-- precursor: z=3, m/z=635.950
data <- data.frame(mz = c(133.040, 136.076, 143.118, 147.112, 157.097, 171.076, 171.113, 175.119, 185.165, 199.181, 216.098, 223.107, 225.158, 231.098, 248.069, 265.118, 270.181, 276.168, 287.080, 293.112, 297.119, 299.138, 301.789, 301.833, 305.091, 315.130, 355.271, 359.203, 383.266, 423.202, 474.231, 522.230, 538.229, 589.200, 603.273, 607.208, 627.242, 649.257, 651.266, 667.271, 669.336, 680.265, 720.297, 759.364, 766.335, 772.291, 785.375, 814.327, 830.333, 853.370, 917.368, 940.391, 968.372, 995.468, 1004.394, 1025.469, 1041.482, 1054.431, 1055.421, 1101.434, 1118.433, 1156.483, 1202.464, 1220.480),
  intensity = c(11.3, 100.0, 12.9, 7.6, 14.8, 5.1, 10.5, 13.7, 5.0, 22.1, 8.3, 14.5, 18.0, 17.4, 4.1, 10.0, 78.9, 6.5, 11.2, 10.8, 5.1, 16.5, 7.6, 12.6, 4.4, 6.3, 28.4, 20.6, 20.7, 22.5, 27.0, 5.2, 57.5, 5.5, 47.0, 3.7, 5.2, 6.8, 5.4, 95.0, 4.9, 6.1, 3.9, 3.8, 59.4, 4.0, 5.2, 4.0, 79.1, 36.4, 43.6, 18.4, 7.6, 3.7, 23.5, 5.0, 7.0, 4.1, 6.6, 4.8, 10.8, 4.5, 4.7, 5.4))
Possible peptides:
#1 VGLIGSC[+57.0215]TNSSYEDM[+15.9949]TR (prob. 99%)
Mods: carbamidomethylation on C7 and oxidation on M15 | Calculated monoisotopic mass: 1904.8244 Da | Cleavages seen: 12 of 16 | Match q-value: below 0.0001 | From protein: Aconitate hydratase, mitochondrial (SMACR_03518, A0A8S9A201) | Protein positions: 383-399 | Observed mass: 1904.828 Da
Peak identities: 136.076 imm. Y | 143.118 int GL-CO | 157.097 b2 | 171.113 int GL | 175.119 y1 | 216.098 int TN | 248.069 int SC[+57.0215] | 265.118 int YE-CO | 270.181 b3 | 276.168 y2 | 287.080 int GSC[+57.0215]-H2O | 293.112 int YE | 305.091 int GSC[+57.0215] | 355.271 a4 | 359.203 y3-CH4SO | 383.266 b4 | 423.202 y3 | 474.231 y4-CH4SO | 538.229 y4 | 603.273 y5-CH4SO | 649.257 y5-H2O | 667.271 y5 | 669.336 b7-H2O | 766.335 y6-CH4SO | 830.333 y6 | 853.370 y7-CH4SO | 917.368 y7 | 1004.394 y8 | 1118.433 y9 | 1202.464 y10-NH3

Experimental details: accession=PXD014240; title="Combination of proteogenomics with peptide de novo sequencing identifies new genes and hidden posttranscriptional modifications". This one is from Sordaria macrospora. The sample: strain: R19027 (wild type); genotype: wild type; genome: PRJNA391581; material: mycelium; time: 7 days; medium: BMM liquid medium; method: trypsin digestion, pH 8. Peptides were produced with trypsin as the protease.